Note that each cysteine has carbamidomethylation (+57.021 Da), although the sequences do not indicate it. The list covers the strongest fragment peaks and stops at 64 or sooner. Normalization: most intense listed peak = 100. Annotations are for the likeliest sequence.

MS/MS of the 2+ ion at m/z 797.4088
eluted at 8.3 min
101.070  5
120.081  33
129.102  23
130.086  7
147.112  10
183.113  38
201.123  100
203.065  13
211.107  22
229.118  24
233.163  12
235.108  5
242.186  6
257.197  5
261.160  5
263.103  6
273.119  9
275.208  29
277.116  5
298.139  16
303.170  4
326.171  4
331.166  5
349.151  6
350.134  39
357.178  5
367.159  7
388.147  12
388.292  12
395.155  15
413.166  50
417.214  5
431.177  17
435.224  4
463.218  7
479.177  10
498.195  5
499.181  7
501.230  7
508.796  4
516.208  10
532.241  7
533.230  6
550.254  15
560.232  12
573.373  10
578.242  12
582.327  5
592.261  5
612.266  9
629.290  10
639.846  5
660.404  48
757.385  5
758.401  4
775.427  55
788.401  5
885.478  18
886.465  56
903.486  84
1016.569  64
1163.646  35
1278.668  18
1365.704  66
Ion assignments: imm(Q) = 101.070, imm(F) = 120.081, y1-H2O = 129.102, y1-NH3 = 130.086, y1 = 147.112, a2 = 201.123, internal-SD = 203.065, b2-H2O = 211.107, b2 = 229.118, internal-FI-CO = 233.163, internal-DF-CO = 235.108, internal-IK = 242.186, y2-H2O = 257.197, internal-FI = 261.160, internal-DF = 263.103, internal-SGQ = 273.119, y2 = 275.208, b3-H2O = 298.139, internal-SDF = 350.134, internal-IQD = 357.178, internal-QDSG = 388.147, y3 = 388.292, b4-H2O = 413.166, b4 = 431.177, internal-SDFI = 463.218, y9++ = 508.796, a5 = 550.254, b5-H2O = 560.232, y5 = 573.373, b5 = 578.242, y10++ = 582.327, y11++ = 639.846, y6 = 660.404, y7-NH3 = 758.401, y7 = 775.427, parent-H2O++ = 788.401, y8-H2O = 885.478, y8-NH3 = 886.465, y8 = 903.486, y9 = 1016.569, y10 = 1163.646, y11 = 1278.668, y12 = 1365.704
Peptide: EVSDFIQDSGQIKK
Certainty: high
Alternative assignments: -
PTMs: none
Error: -1.0 ppm
Explained intensity: 85%
Backbone bonds with an ion: 11 of 13
Stretches of unproven order: E1-V2, G10-Q11

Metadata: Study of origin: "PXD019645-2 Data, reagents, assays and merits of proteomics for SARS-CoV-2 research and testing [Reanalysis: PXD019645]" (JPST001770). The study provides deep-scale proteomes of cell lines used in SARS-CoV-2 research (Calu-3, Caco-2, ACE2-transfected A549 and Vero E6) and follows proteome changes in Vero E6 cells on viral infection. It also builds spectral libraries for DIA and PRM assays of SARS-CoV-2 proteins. Protease for the digest: trypsin. Acquired on Orbitrap Fusion Lumos.